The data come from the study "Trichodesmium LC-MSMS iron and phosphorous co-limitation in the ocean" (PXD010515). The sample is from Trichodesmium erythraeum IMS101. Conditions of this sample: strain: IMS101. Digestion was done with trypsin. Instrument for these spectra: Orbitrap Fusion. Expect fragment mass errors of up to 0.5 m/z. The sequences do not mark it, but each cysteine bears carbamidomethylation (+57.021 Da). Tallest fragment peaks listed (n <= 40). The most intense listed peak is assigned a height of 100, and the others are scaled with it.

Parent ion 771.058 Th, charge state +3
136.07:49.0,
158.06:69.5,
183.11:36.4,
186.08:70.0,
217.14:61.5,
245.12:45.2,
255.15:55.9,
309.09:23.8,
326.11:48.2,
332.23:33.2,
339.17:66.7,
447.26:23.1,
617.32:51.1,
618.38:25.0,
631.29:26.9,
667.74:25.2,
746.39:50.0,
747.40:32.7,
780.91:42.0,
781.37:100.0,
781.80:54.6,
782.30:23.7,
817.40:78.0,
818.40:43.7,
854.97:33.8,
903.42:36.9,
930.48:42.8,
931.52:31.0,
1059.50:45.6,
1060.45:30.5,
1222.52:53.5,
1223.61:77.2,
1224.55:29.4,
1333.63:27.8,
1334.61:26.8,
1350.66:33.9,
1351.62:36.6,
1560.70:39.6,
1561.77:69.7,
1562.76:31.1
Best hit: NASAYPFPIQYEIAEGLDGKK - 0.99
PTMs: none
Formula: C106H159N25O33
Intensity explained: 61%
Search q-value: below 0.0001
Measured neutral mass: 2310.152 Da
Residues whose order the peaks leave open: N1-A2, S3-Y5, P6-F7, P8-I9, G16-L17, G19-K21
Interpreted peaks:
- 136.07: imm. Y
- 158.06: a2+
- 186.08: b2+
- 245.12: a3+
- 309.09: y6++
- 326.11: b4-H2O+
- 332.23: y3+
- 447.26: y4+
- 617.32: y6+
- 618.38: y6+ isotope
- 746.39: y7+
- 781.37: y14++
- 817.40: y8+
- 818.40: y8+ isotope
- 903.42: y16++
- 930.48: y9+
- 931.52: y9+ isotope
- 1059.50: y10+
- 1060.45: y10+ isotope
- 1222.52: y11+
- 1333.63: y12-NH3+
- 1334.61: y12-NH3+ isotope
- 1350.66: y12+
- 1560.70: y14+